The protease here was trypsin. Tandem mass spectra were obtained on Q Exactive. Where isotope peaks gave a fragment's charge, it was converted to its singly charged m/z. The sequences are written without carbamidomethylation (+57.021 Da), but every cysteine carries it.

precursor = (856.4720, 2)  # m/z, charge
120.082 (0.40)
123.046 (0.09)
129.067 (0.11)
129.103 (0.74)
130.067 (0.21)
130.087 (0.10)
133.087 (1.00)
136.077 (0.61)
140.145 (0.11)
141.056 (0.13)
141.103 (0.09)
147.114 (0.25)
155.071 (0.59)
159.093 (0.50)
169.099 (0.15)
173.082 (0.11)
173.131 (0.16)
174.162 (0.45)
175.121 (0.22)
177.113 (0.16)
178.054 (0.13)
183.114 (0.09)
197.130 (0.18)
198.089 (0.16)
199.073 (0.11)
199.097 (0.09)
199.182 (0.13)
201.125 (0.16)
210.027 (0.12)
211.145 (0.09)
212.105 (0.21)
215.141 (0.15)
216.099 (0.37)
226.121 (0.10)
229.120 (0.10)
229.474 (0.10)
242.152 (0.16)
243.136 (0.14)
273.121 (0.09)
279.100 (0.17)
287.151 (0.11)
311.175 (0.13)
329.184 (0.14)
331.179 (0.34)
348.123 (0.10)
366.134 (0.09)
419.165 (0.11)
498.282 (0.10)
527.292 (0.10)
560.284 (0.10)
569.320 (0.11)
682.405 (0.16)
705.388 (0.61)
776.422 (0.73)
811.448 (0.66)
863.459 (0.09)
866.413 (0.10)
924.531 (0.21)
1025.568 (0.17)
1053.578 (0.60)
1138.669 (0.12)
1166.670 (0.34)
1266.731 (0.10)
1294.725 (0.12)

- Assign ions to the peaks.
  811.448 [b(7)], 1053.578 [b(9)], 1166.670 [b(10)], 924.531 [b(8)], 682.405 [b(6)], 1138.669 [a(10)], 1294.725 [b(11)], 569.320 [b(5)], 1266.731 [a(11)], 527.292 [b(9)^2], 498.282 [b(4)]

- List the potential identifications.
  RNVQALEIELQSQLA
Est. probability: 99%
Competing matches: none close

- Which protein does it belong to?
  Keratin, type I cytoskeletal 10 (KRT10, P13645), residues 370 to 384.

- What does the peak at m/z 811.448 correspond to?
  The peak at m/z 811.448 belongs to b(7), i.e. the first 7 residues (RNVQALE), charge 1+.

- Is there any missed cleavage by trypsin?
  1 in total, after R1.

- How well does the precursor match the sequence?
  The calculated m/z comes out at 856.4705, for an error of +1.8 ppm.